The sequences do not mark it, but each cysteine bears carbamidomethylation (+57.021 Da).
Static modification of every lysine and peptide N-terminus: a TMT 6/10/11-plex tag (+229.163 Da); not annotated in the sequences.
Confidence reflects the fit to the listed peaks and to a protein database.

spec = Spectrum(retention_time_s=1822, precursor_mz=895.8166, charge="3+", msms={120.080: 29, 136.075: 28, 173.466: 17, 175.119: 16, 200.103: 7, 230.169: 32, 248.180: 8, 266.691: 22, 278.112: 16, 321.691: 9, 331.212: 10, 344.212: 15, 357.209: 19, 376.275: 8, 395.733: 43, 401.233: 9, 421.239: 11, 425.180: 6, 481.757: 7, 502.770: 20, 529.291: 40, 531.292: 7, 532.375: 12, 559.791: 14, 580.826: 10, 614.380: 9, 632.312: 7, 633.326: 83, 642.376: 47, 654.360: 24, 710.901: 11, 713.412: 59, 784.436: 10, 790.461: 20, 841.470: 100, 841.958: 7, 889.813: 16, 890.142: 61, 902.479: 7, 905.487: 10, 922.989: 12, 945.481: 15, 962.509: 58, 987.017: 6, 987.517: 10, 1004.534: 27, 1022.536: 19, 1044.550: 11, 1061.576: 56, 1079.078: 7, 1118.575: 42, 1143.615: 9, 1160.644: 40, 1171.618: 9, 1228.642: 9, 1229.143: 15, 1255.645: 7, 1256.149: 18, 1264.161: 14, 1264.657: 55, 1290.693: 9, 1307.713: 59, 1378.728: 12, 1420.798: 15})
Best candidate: NGQLAQYNFIFVVGDEEKR, 99%
Chemical formula: C116[13C]8H191N29[15N]2O35; Share of listed intensity explained: 77%; Cleavages seen: 18 of 18; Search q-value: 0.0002; Source protein: threonine--tRNA ligase (CTHT_0048800, G0SB41); Organism: Chaetomium thermophilum; Measured neutral mass: 2684.428 Da; Order taken from the database: none
Ions assigned:
* 175.119 = y1
* 532.375 = y2
* 266.691 = y2++
* 331.212 = y3++
* 790.461 = y4
* 395.733 = y4++
* 905.487 = y5
* 962.509 = y6
* 481.757 = y6++
* 1061.576 = y7
* 531.292 = y7++
* 1160.644 = y8
* 580.826 = y8++
* 1307.713 = y9
* 654.360 = y9++
* 1420.798 = y10
* 710.901 = y10++
* 784.436 = y11++
* 922.989 = y13++
* 987.017 = y14++
* 1022.536 = y15++
* 1079.078 = y16++
* 1171.618 = y18++
* 344.212 = b1
* 401.233 = b2
* 529.291 = b3
* 642.376 = b4
* 713.412 = b5
* 841.470 = b6
* 1004.534 = b7
* 1118.575 = b8
* 1378.728 = b10
* 945.481 = y6-NH3
* 1044.550 = y7-NH3
* 1143.615 = y8-NH3
* 1290.693 = y9-NH3
* 614.380 = a4
* 889.813 = precursor-H2O+++
* 890.142 = precursor-NH3+++
* 200.103 = int. AQ
* 278.112 = int. YN
* 425.180 = int. YNF
* 120.080 = imm. F
* 136.075 = imm. Y
* 230.169 = cleaved tag
* 987.517 = y14++ isotope

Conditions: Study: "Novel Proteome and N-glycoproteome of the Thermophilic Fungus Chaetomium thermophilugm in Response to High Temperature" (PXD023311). Source species: Thermochaetoides thermophila. Sample conditions: strain: CGMCC 3.17990; material: mycelium; medium: CCM medium; time: 3 days growth; temperature: 30, 50 and 55 °C mixed in one TMT set; fraction: 9. Enzymatic digestion was performed using trypsin. The spectra come from Q Exactive Plus, and fragmentation was by HCD.